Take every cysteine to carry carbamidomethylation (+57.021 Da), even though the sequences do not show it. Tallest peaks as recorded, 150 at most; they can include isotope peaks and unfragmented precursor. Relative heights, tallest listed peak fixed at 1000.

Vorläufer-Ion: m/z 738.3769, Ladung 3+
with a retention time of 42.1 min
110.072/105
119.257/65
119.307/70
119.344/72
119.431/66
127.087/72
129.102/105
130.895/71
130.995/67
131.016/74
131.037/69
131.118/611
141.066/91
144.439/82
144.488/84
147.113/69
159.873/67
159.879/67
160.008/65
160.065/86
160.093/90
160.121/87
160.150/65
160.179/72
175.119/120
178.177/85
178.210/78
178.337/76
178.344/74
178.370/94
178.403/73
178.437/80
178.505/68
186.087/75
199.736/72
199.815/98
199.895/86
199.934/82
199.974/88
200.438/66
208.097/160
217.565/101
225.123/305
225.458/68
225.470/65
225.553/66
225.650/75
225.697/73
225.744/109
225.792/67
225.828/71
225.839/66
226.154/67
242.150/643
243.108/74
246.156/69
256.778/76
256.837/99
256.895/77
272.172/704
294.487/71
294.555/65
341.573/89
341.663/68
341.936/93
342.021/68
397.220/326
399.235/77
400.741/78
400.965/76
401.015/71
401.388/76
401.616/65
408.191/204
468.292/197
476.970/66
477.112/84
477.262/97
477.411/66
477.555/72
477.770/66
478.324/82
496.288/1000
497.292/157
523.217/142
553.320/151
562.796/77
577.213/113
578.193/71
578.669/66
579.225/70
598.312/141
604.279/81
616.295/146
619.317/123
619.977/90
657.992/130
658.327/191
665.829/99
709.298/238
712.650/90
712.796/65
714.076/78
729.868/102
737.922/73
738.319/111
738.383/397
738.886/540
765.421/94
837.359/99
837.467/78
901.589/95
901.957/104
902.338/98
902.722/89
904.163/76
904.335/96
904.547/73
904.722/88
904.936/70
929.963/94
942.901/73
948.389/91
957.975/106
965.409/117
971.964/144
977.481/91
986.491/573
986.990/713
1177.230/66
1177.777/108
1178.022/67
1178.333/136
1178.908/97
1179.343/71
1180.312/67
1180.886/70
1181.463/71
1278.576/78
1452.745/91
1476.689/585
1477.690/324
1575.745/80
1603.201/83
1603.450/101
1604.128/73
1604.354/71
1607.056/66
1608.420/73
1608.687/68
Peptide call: LQPGK(+114.04)VPTAK(+114.04)QQWDCTK
Estimated probability: 0.85
Other contenders: -
Chemical formula: C95H153N29O30S | Theoretical neutral mass: 2212.1059 Da | Matched intensity: 34% | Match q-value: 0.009 | From protein: C-4 methyl sterol oxidase (A0A0F7ST33) | Protein positions: 87-103 | Order not fixed by the main ion series: L1-Q2, P3-K5, P7-T8, C15-T16
Peaks accounted for: 147.113 = y1 +K; 408.191 = y3 +CT; 523.217 = y4 +D; 709.298 = y5 +W; 837.359 = y6 +Q; 965.409 = y7 +Q; 604.279 = y8^2 +K(+114.04); 1278.576 = y9 +A; 1476.689 = y11 +PT; 1575.745 = y12 +V; 986.491 = y15^2 +PGK(+114.04); 657.992 = y15^3; 242.150 = b2 +LQ; 129.102 = y1-18; 948.389 = y7-17; 977.481 = y15-18^2; 225.123 = b2-17; 397.220 = PGK(+114.04) internal; 399.235 = GK(+114.04)V internal; 496.288 = PGK(+114.04)V internal; 497.292 = PGK(+114.04)V internal 13C; 658.327 = y15^3 13C; 986.990 = y15^2 13C; 1477.690 = y11 13C

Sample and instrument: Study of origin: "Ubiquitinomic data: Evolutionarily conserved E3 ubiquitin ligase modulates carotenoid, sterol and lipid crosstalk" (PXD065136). The sample is from Phaffia rhodozyma. Sample details: strain: CBS 6938; material: cells; time: 12 h culture; extract: K-ε-GG ubiquitin remnant peptide enrichment. The protein sample was treated with trypsin for digestion. MS2 spectra: HCD, acquired on Q Exactive HF-X.